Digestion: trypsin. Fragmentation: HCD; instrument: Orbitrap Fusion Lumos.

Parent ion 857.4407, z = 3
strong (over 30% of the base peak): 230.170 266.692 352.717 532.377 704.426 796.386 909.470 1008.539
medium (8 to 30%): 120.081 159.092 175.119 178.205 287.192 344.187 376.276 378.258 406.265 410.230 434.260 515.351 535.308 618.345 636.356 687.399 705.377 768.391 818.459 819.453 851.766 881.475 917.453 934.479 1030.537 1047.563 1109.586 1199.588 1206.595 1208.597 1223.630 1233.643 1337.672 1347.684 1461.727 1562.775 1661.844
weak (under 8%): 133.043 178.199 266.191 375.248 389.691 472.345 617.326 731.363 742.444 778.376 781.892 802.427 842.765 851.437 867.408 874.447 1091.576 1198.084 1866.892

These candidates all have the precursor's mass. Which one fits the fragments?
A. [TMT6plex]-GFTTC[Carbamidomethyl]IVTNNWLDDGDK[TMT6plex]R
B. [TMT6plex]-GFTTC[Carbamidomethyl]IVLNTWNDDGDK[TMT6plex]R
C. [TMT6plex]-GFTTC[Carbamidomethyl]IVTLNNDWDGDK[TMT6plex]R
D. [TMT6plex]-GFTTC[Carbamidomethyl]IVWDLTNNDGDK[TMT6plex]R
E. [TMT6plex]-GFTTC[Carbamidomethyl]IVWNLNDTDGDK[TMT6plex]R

A, sequence [TMT6plex]-GFTTC[Carbamidomethyl]IVTNNWLDDGDK[TMT6plex]R. Matched ions (b and y): 28 for A, 19 for B, 21 for C, 18 for D and 18 for E.

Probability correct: 99%
Annotation: 120.08 [F immonium]; 133.04 [C(cam) immonium]; 159.09 [W immonium]; 175.12 [y1]; 230.17 [intact tag]; 266.69 [y2++]; 287.19 [b1]; 352.72 [y4++]; 406.27 [a2]; 410.23 [y5++]; 434.26 [b2]; 515.35 [y2-NH3]; 532.38 [y2]; 535.31 [b3]; 617.33 [y8++]; 618.35 [b4-H2O]; 636.36 [b4]; 687.40 [y4-NH3]; 704.43 [y4]; 731.36 [y10++]; 768.39 [a5]; 778.38 [b5-H2O]; 781.89 [y11++]; 796.39 [b5]; 802.43 [y5-NH3]; 819.45 [y5]; 851.44 [precursor-H2O+++]; 851.77 [precursor-NH3+++]; 881.48 [a6]; 909.47 [b6]; 917.45 [y6-NH3]; 934.48 [y6]; 1008.54 [b7]; 1030.54 [y7-NH3]; 1047.56 [y7]; 1091.58 [b8-H2O]; 1109.59 [b8]; 1206.60 [b9-NH3]; 1223.63 [b9]; 1233.64 [y8]; 1337.67 [b10]; 1347.68 [y9]; 1461.73 [y10]; 1562.78 [y11]; 1661.84 [y12]; 1866.89 [b14]